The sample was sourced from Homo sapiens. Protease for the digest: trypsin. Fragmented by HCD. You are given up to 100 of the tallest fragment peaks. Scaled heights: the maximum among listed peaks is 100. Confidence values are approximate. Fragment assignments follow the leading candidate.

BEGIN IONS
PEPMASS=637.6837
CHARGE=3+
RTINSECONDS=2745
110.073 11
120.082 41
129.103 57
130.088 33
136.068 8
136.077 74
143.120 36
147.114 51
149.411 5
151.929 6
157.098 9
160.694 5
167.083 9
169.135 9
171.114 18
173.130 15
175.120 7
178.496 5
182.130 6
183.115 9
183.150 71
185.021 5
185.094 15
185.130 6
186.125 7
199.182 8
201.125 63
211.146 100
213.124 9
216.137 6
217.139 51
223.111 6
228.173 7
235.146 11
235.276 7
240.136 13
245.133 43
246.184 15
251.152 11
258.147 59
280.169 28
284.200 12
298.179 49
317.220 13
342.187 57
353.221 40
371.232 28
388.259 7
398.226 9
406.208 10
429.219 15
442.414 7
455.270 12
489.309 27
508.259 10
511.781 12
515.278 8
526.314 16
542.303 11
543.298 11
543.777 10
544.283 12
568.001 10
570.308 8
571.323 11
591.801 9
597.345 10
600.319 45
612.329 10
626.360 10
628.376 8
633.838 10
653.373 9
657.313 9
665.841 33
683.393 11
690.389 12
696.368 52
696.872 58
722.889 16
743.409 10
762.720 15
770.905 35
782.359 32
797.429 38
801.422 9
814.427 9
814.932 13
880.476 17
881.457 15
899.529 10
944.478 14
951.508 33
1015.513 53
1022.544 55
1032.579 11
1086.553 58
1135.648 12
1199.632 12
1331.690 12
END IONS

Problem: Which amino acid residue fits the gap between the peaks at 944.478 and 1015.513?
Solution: Subtraction gives 71.035, which matches the residue mass of alanine (A) (71.037).

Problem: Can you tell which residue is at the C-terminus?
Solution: K, that is, lysine.

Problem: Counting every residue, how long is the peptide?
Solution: Peptide length = 19 residues.

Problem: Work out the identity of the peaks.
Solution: immonium H at 110.073, y1-H2O at 129.103, y1-NH3 at 130.088, a2 at 143.120, y1 at 147.114, b2 at 171.114, y2-H2O at 228.173, int. GIS-H2O at 240.136, y2 at 246.184, int. GIS at 258.147, int. ISP-H2O at 280.169, b3 at 284.200, int. ISP at 298.179, y3 at 317.220, int. PLM at 342.187, b4-H2O at 353.221, b4 at 371.232, y4 at 388.259, int. SPLM at 429.219, int. PLML at 455.270, y5 at 489.309, y10 2+ at 508.259, y11-CH4SO 2+ at 511.781, int. PLMLA at 526.314, y11 2+ at 543.777, y11 2+ 13C at 544.283, y12-NH3 2+ at 591.801, int. PLMLAA at 597.345, y12 2+ at 600.319, y13-CH4SO 2+ at 633.838, y13 2+ at 665.841, y7 at 683.393, y15 2+ at 770.905, y8 at 797.429, y16 2+ at 814.427, y16 2+ 13C at 814.932, y9-CH4SO at 880.476, y9 at 944.478, y10-CH4SO at 951.508, y10 at 1015.513, y11-CH4SO at 1022.544, y11 at 1086.553, y12 at 1199.632

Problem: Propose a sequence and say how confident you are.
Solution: LGISPLMLAAM[Oxidation]NGHTAAVK
Reliability: confident
Also possible: none

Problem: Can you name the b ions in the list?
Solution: b2, b3 and b4.